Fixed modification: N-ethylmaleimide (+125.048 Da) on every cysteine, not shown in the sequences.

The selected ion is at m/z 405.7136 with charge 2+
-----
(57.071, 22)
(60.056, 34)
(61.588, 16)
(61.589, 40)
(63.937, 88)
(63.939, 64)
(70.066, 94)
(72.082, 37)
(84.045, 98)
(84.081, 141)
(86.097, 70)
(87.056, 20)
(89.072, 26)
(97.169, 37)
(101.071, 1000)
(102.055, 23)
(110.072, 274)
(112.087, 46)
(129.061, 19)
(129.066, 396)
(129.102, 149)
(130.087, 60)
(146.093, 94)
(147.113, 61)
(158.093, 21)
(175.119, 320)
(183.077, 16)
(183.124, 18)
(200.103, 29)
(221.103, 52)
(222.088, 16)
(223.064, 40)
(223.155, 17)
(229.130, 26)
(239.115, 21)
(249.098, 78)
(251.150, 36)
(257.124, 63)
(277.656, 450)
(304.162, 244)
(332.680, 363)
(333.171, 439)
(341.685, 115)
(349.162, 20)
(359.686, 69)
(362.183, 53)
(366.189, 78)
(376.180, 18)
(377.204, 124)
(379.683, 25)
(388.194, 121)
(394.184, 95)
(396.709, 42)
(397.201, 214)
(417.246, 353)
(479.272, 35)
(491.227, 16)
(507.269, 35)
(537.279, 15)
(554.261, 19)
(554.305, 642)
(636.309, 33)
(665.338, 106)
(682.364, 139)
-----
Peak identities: 175.119 y1 +R, 304.162 y2 +E, 417.246 y3 +I, 554.305 y4 +H, 277.656 y4++, 682.364 y5 +Q, 341.685 y5++, 377.204 y6++ +A, 129.066 b2 +GA, 257.124 b3 +Q, 394.184 b4 +H, 507.269 b5 +I, 636.309 b6 +E, 158.093 y1-NH3, 537.279 y4-NH3, 665.338 y5-NH3, 332.680 y5-H2O++, 333.171 y5-NH3++, 239.115 b3-H2O, 101.071 a2, 229.130 a3, 366.189 a4, 479.272 a5, 396.709 precursor-H2O++, 397.201 precursor-NH3++, 200.103 int. AQ, 223.155 int. HI-CO, 251.150 int. HI, 84.045 E-H2O immonium, 86.097 L/I immonium, 102.055 E immonium, 110.072 H immonium, 112.087 R-NH3 immonium
Sequences that fit: {"GAQHIER": "99%"}
Modified residues: none | Molecular formula: C33H55N13O11 | Error: -2.2 ppm | Backbone bonds with an ion: 6 of 6 | Precursor neutral mass: 809.413 Da | Residues the ladder does not order: none

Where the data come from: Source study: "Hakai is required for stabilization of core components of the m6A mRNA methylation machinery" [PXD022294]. The biological material was derived from Drosophila melanogaster. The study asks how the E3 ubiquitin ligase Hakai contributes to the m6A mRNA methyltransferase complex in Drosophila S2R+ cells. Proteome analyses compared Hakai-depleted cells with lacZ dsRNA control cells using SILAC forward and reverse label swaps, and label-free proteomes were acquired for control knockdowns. The sample: strain: S2R+; material: cells; genotype: control knockdown (lacZ dsRNA). Proteins were subjected to digestion with trypsin. The spectra come from Q Exactive Plus, and fragmentation was by HCD.